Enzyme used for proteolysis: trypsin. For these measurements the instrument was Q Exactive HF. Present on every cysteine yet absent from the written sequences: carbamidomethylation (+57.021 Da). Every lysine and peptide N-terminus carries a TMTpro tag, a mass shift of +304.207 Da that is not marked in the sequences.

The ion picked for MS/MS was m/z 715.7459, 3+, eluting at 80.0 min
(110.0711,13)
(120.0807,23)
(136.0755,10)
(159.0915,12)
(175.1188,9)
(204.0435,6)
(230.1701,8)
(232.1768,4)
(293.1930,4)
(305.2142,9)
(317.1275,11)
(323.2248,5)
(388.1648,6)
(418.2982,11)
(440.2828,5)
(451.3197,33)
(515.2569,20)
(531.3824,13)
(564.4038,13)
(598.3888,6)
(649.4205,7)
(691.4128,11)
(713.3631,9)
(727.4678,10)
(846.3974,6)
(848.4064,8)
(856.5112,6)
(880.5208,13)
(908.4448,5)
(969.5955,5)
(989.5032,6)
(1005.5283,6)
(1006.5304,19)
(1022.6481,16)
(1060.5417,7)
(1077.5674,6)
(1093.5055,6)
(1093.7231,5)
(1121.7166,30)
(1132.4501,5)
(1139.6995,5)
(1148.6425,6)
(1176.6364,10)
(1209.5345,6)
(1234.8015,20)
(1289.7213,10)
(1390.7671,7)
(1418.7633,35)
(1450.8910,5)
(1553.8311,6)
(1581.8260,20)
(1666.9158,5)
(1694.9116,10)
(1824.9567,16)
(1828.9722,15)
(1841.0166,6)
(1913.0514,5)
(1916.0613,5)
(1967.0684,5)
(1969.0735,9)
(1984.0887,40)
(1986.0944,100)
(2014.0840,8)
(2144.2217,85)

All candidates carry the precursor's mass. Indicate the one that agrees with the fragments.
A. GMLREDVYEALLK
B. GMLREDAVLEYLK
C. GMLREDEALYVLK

Pick B, GMLREDAVLEYLK.

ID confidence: firm, 99%
Peak labels:
| m/z | ion |
|---|---|
| 1418.7633 | b10 |
| 451.3197 | y1 |
| 1581.8260 | b11 |
| 1006.5304 | b6 |
| 564.4038 | y2 |
| 1289.7213 | b9 |
| 1176.6364 | b8 |
| 1694.9116 | b12 |
| 727.4678 | y3 |
| 136.0755 | immonium Y |
| 305.2142 | intact tag |
| 1390.7671 | a10 |
| 1060.5417 | b7-NH3 |
| 989.5032 | b6-NH3 |
| 1077.5674 | b7 |
| 856.5112 | y4 |
| 1148.6425 | a8 |
| 1553.8311 | a11 |
| 1666.9158 | a12 |
| 969.5955 | y5 |
| 1139.6995 | y7 |